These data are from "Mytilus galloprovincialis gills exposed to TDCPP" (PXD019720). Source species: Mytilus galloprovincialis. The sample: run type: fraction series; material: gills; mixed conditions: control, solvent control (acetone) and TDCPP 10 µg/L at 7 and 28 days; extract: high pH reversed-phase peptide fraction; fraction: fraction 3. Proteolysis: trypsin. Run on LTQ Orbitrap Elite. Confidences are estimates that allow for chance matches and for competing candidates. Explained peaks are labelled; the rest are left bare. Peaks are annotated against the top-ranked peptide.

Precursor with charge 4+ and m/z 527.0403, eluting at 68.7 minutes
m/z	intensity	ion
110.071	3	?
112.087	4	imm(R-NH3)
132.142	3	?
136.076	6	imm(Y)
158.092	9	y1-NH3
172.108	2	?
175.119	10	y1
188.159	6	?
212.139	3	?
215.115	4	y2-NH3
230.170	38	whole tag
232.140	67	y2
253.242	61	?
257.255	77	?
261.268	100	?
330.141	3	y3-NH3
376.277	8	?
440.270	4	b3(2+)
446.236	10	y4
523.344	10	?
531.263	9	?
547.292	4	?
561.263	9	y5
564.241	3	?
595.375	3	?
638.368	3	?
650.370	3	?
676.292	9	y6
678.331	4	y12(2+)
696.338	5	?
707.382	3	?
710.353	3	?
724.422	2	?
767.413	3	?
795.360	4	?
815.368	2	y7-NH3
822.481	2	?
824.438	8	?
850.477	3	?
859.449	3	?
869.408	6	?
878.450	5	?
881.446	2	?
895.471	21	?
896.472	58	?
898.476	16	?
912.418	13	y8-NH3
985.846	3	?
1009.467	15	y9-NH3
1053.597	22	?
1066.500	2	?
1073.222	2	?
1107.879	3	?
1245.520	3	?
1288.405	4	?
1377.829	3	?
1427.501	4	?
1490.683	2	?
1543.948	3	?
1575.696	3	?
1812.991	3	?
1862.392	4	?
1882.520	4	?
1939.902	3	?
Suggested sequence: (+229.16)-YK(+229.16)EVTPPRDDVDGR
Confidence: firm, 99%
Lower-ranked matches: none found
Modifications: a TMT 6/10/11-plex tag on the N-terminus and a TMT 6/10/11-plex tag on K2; Precursor error: +0.1 ppm; Explained intensity: 29%; Source protein: LIM zinc-binding domain-containing protein (MGAL_10B005440, A0A8B6GV25); Residues: 336-349; Species: Mytilus galloprovincialis; Precursor neutral mass: 2104.132 Da